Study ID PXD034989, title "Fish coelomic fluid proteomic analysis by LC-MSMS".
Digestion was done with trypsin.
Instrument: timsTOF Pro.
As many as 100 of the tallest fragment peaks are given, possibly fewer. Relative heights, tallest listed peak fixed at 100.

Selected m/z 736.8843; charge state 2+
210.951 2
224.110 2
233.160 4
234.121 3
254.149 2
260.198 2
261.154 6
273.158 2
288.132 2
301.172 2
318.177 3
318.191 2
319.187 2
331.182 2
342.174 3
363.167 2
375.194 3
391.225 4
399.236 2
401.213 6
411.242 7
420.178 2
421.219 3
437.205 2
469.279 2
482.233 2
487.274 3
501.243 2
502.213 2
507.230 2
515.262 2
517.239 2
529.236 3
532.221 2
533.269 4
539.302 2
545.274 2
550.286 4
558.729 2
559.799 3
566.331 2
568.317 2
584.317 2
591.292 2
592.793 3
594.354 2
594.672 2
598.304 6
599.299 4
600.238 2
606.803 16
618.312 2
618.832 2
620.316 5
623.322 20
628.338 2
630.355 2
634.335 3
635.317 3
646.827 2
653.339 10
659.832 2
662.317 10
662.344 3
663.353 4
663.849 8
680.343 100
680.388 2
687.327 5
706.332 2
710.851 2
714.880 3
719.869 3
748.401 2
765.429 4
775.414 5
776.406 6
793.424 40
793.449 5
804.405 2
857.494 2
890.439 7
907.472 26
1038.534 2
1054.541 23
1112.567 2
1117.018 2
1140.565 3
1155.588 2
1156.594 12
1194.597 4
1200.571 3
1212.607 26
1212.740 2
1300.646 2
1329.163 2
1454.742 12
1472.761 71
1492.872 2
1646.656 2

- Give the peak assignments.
  - 411.242: y3 +HVR
- 623.322: y5 +PD
- 907.472: y8 +NIG
- 1054.541: y9 +F
- 1155.588: y10 +T
- 1212.607: y11 +G
- 606.803: y11++
- 663.353: y12++ +L
- 318.177: b3 +FLG
- 680.343: b6 +TFN
- 793.424: b7 +I
- 662.344: y6-H2O
- 890.439: y8-NH3
- 1194.597: y11-H2O
- 598.304: y11-NH3++
- 401.213: b4-H2O
- 662.317: b6-H2O
- 775.414: b7-H2O
- 776.406: b7-NH3
- 591.292: b11-H2O++
- 233.160: a2
- 765.429: a7
- 1472.761: parent
- 363.167: TFN internal

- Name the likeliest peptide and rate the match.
  FLGTFNIGPDHVR (confidence 99%)

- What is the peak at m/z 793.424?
  The peak at m/z 793.424 comes from b7, that is, the first 7 residues (FLGTFNI), charge 1+.